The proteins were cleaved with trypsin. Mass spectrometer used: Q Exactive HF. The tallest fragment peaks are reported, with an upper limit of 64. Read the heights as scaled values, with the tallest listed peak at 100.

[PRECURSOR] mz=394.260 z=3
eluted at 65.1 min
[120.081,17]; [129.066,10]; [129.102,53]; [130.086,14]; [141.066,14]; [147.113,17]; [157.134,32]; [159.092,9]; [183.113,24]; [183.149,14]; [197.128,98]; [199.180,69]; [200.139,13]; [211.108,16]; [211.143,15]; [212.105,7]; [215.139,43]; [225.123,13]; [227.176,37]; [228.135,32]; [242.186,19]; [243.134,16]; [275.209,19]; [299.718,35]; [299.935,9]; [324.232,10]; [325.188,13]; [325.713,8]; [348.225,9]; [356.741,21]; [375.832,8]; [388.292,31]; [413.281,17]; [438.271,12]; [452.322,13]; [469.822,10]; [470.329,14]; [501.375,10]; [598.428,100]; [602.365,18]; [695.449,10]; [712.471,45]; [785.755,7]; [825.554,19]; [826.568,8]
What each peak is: 147.113 is y1, 275.209 is y2, 388.292 is y3, 501.375 is y4, 598.428 is y5, 299.718 is y5²⁺, 712.471 is y6, 356.741 is y6²⁺, 825.554 is y7, 413.281 is y7²⁺, 469.822 is y8²⁺, 243.134 is b2, 129.102 is y1-H2O, 130.086 is y1-NH3, 695.449 is y6-NH3, 348.225 is y6-NH3²⁺, 225.123 is b2-H2O, 215.139 is a2, 183.149 is int. PL-CO, 199.180 is int. LL-CO, 200.139 is int. LN-CO, 211.143 is int. PL, 212.105 is int. NP, 227.176 is int. LL, 228.135 is int. LN, 242.186 is int. LK, 325.188 is int. LNP, 438.271 is int. LLNP, 452.322 is int. PLLK
Top hit: ELLLNPLLKK
Conf.: 0.99
Modifications: none
Formula: C56H101N13O14
Theoretical neutral mass: 1179.7591 Da
Measured neutral mass: 1179.758 Da
Order not fixed by the main ion series: E1-L2